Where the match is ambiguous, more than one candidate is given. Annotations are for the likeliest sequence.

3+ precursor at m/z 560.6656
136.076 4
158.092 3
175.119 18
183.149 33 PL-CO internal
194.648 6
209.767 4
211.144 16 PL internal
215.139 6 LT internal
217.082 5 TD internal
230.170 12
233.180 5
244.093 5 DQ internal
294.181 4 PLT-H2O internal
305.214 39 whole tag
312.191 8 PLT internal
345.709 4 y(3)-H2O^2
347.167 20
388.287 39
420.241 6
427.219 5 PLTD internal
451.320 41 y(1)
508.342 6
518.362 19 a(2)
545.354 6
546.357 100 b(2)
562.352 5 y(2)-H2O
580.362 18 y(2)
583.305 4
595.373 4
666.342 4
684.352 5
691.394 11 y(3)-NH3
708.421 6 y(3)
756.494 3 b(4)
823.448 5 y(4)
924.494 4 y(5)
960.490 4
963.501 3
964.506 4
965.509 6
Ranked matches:
* (ac)-AK(tmtpro)PLTDQEK(tmtpro) [near certain, 99%]
Modified residues: acetylation on the N-terminus, a TMTpro tag on K2 and a TMTpro tag on K9
Formula: C62[13C]14H128N14[15N]4O23
Intensity explained: 67%
Backbone bonds with an ion: 6 of 8
Taxon: Rattus norvegicus
Neutral mass: 1678.975 Da
Stretches of unproven order: A1-K2, P3-L4

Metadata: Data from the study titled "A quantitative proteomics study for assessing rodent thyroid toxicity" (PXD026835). The specimen is from Rattus norvegicus. The sample: strain: Wistar (RjHan:WI), male; material: liver; fraction: 2. The digesting enzyme was trypsin. Acquired on Q Exactive HF with HCD.